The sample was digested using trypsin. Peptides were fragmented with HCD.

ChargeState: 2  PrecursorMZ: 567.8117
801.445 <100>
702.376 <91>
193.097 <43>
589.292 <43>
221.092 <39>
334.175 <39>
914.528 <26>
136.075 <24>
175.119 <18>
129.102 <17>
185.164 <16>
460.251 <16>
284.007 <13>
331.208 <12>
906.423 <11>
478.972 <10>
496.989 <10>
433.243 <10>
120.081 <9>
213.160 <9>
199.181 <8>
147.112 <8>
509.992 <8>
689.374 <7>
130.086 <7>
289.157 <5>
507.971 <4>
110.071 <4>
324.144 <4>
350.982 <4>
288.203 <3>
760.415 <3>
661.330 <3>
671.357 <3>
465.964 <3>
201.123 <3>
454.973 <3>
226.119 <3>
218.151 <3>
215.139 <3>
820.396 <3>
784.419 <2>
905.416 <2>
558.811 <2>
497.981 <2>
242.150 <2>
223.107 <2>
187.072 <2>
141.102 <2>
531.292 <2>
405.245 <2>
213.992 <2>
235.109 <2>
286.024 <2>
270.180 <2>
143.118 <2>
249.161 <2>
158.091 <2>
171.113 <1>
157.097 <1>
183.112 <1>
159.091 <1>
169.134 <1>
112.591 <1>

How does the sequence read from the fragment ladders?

Converting the precursor at m/z 567.8117 (2+) to neutral mass gives 1133.609 Da.

With water plus a proton (19.018) as the starting point, the y ladder from the C-terminus reads:
y1 175.119: +156.101 = R
y? 331.208: +156.089 = a gap (could be R, or G + V, in either order)
y? 460.251: +129.043 = E
y? 589.292: +129.041 = E
y? 702.376: +113.084 = L/I
y? 801.445: +99.069 = V
y? 914.528: +113.083 = L/I
Remainder from the last y ion to MH+: 220.09 = a gap (could be G + Y, in either order)

Series: b; read from: N-terminus; start: a proton (1.007):
b2 221.092: +220.085 = a gap (could be G + Y, in either order)
b3 334.175: +113.083 = L/I
b4 433.243: +99.068 = V

These singly charged ions give only part of the sequence: {220.085}LVLEE{156.089}R. Mass does not tell L from I, so L stands for either.

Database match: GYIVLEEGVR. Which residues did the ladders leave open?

- GY: calculated 220.085, observed 220.085
- GV: calculated 156.090, observed 156.089
Peptide mass: 1133.608 Da (calculated).

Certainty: very high, 99%
Annotated peaks:
129.10,int. GV-CO
136.08,immonium Y
157.10,int. GV
158.09,y1-NH3+
175.12,y1+
185.16,int. IV-CO
187.07,int. EG
193.10,a2+
213.16,int. IV
221.09,b2+
331.21,y3+
334.18,b3+
405.25,a4+
433.24,b4+
460.25,y4+
589.29,y5+
702.38,y6+
784.42,y7-NH3+
801.45,y7+
914.53,y8+